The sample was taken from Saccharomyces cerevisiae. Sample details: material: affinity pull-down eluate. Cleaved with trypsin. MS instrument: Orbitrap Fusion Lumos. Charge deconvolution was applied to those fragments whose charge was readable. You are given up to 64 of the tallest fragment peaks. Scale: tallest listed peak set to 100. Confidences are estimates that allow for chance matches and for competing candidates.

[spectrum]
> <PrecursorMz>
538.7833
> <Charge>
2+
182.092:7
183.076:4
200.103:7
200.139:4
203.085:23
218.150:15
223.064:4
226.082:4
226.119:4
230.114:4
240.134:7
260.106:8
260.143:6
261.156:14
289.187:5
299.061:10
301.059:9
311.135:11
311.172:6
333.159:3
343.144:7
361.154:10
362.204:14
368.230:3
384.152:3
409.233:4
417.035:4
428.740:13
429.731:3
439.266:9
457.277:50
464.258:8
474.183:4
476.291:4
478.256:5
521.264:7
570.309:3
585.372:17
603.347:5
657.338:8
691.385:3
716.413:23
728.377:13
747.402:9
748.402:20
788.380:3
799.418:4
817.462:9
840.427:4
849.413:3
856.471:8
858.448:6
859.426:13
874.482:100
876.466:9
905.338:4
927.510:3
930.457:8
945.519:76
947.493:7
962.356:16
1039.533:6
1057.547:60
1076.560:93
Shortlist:
#1 MAGTMKPAAAK (0.99)
Chemical formula: C45H81N13O13S2 | Error: +0.2 ppm | Intensity explained: 64% | Measured neutral mass: 1075.552 Da | Termini: one end was not made by the enzyme | Order taken from the database: P7-A8
Identified fragments: 218.150 is y2 | 289.187 is y3 | 457.277 is y5 | 585.372 is y6 | 716.413 is y7 | 817.462 is y8 | 409.233 is y8^2 | 874.482 is y9 | 945.519 is y10 | 203.085 is b2 | 260.106 is b3 | 361.154 is b4 | 788.380 is b8 | 859.426 is b9 | 930.457 is b10 | 200.139 is y2-H2O | 856.471 is y9-H2O | 428.740 is y9-H2O^2 | 927.510 is y10-H2O | 464.258 is y10-H2O^2 | 343.144 is b4-H2O | 474.183 is b5-H2O | 333.159 is a4 | 1076.560 is precursor | 230.114 is internal AGT | 240.134 is internal PAA | 260.143 is internal MK | 311.172 is internal PAAA | 368.230 is internal KPAA